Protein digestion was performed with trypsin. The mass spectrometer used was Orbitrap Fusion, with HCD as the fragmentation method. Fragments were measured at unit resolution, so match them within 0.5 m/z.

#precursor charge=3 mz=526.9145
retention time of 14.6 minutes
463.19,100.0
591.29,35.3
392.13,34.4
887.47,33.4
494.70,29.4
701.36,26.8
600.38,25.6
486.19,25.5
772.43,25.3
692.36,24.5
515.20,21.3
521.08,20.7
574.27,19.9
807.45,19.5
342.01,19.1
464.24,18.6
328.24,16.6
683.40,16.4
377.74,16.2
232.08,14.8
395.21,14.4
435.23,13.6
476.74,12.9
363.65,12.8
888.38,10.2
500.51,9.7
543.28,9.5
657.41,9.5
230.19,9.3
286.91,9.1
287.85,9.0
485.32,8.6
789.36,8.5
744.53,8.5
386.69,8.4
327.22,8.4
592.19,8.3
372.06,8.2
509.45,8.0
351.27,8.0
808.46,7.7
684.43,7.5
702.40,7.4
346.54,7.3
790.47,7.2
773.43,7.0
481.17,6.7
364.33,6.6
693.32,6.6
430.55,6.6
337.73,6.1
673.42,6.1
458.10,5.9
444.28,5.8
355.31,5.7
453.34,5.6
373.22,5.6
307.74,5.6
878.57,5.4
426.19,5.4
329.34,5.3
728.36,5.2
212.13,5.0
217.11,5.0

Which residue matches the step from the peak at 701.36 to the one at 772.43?
The spacing comes out at 71.07. That corresponds to alanine (A), residue mass 71.04.

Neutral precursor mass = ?
1577.722 Da, obtained as 3 × (m/z − 1.00728).

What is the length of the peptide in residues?
Length: 15 residues.

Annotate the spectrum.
[(230.19, "a2"), (232.08, "y2"), (351.27, "b7++"), (377.74, "b8-H2O++"), (386.69, "b8++"), (392.13, "y3"), (435.23, "b9-H2O++"), (444.28, "b9++"), (463.19, "y4"), (464.24, "y4 M+1"), (494.70, "b10++"), (521.08, "precursor-H2O+++"), (543.28, "b5"), (574.27, "y5-NH3"), (591.29, "y5"), (592.19, "y5 M+1"), (600.38, "b6"), (683.40, "b7-H2O"), (684.43, "b7-H2O M+1"), (692.36, "y6"), (693.32, "y6 M+1"), (701.36, "b7"), (702.40, "b7 M+1"), (772.43, "b8"), (773.43, "b8 M+1"), (789.36, "y7-H2O"), (807.45, "y7"), (808.46, "y7 M+1"), (887.47, "b9"), (888.38, "b9 M+1")]

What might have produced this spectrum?
TRDLGGTADTQAC(+57.02)GR (99%)

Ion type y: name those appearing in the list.
y2, y3, y4, y5, y6 and y7.

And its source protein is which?
D-malate dehydrogenase [decarboxylating] (ttuC, A0A2N9AIL6), residues 338 to 352 (other genes whose proteins hold it: 1).

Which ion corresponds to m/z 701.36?
Ion b7 is the peak at m/z 701.36: the first 7 residues (TRDLGGT), charge 1+.